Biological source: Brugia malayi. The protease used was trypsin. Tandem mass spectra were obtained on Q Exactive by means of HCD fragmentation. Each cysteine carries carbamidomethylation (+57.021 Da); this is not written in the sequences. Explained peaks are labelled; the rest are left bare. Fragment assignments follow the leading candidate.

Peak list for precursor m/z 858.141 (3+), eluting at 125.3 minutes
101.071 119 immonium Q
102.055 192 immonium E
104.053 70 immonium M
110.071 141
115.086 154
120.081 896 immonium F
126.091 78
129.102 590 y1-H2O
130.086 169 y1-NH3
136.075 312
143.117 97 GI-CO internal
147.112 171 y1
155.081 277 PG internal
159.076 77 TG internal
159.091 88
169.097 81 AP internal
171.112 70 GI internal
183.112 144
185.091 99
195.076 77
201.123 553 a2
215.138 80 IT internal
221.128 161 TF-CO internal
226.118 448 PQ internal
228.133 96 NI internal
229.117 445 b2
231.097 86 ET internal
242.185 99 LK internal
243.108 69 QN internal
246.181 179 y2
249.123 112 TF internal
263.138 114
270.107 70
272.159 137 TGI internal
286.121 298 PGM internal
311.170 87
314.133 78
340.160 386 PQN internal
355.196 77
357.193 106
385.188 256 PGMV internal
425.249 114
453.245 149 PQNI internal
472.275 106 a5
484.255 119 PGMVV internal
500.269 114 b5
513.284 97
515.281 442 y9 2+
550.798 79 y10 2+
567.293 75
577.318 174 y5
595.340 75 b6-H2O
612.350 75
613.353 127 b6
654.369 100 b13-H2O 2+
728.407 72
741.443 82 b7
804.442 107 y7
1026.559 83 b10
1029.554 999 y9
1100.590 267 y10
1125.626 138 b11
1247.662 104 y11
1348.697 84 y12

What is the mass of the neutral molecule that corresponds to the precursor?
2571.401 Da, calculated as (m/z − 1.00728) × 3.

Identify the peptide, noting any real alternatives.
VETGILKPGMVVTFAPQNITTEVK (secure)

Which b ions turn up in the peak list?
b2, b5, b6, b7, b10 and b11.